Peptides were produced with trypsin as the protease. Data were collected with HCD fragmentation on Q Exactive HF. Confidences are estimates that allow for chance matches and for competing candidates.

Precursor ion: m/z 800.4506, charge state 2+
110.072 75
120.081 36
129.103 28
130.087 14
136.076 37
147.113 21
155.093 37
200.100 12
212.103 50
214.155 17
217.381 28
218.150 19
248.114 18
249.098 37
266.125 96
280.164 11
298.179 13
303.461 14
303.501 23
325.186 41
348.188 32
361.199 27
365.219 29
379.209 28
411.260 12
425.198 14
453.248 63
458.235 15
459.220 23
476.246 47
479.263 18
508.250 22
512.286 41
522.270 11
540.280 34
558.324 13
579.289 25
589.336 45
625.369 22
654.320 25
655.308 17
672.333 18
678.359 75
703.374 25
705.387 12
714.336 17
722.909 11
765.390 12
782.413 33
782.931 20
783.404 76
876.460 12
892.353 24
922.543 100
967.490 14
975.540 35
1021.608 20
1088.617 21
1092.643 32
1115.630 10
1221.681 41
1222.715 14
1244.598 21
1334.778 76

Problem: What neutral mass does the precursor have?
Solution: Neutral mass = 2 × (m/z − 1.00728) = 1598.887 Da.

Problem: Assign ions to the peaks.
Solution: immonium H 110.072; immonium F 120.081; y1-H2O 129.103; y1-NH3 130.087; y1 147.113; y2 218.150; b2-H2O 248.114; b2-NH3 249.098; b2 266.125; int(VPT-H2O) 280.164; int(VPT) 298.179; y3-NH3 348.188; b3-H2O 361.199; y3 365.219; b3 379.209; int(PTVI) 411.260; b9-H2O 2+ 479.263; b4 508.250; y4 512.286; b5 579.289; y5 625.369; b6 678.359; y13-H2O 2+ 722.909; b8 876.460; y8 922.543; b9 975.540; y9 1021.608; b10 1088.617; y10 1092.643; y11 1221.681; y12 1334.778

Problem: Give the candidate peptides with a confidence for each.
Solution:
- HQIEAVPTVIFFAK 0.99